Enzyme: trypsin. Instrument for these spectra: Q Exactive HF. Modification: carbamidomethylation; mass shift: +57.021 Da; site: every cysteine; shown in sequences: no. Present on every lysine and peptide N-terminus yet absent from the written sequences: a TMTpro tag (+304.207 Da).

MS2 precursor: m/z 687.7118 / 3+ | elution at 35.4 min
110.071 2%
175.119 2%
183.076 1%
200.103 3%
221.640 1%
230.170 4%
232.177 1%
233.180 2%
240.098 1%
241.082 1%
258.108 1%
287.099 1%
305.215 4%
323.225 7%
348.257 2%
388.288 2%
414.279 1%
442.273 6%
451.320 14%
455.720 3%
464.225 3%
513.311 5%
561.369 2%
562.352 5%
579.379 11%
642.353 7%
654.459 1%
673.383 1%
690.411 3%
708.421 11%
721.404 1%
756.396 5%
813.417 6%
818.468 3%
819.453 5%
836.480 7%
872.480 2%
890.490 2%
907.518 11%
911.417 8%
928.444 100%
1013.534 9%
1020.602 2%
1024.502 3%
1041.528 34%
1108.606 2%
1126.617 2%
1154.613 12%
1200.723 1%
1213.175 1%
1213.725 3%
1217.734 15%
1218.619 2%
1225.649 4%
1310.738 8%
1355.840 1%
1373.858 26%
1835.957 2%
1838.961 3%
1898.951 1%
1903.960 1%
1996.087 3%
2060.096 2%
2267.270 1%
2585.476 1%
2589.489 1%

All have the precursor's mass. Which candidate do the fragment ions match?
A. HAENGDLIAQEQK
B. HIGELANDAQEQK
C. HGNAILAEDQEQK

The answer is A. Tally of matched b and y ions: 16 for A, 9 for B and 7 for C.

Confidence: 0.99
Ions assigned: 110.071 (Imm-H), 200.103 (int AQ), 221.640 (b1++), 240.098 (int QE-H2O), 258.108 (int QE), 287.099 (int NGD), 305.215 (tag ion), 414.279 (a1), 442.273 (b1), 451.320 (y1), 455.720 (b6-H2O++), 513.311 (b2), 561.369 (y2-H2O), 562.352 (y2-NH3), 579.379 (y2), 642.353 (b3), 690.411 (y3-H2O), 708.421 (y3), 756.396 (b4), 813.417 (b5), 818.468 (y4-H2O), 819.453 (y4-NH3), 836.480 (y4), 890.490 (y5-NH3), 907.518 (y5), 911.417 (b6-NH3), 928.444 (b6), 1013.534 (a7), 1020.602 (y6), 1024.502 (b7-NH3), 1041.528 (b7), 1126.617 (a8), 1154.613 (b8), 1225.649 (b9)